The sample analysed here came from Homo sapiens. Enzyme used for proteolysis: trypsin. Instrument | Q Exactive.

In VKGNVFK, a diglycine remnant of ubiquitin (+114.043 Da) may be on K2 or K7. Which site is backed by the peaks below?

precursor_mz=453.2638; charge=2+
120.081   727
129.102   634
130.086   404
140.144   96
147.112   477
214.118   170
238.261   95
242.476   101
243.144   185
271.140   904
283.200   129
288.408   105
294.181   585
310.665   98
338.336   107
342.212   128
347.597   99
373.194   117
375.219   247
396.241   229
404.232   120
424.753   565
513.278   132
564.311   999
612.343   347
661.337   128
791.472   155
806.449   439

y1 at 147.112, y2 at 294.181 and y5 at 564.311 can be explained by K2 but not by K7. The modification resides on K2; written in full, VK[GG]GNVFK.

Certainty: high
Ions assigned:
- 147.112: y1
- 294.181: y2
- 564.311: y5
- 806.449: y6
- 342.212: b2
- 513.278: b4
- 612.343: b5
- 129.102: y1-H2O
- 130.086: y1-NH3
- 214.118: internal NV
- 271.140: internal GNV
- 120.081: imm F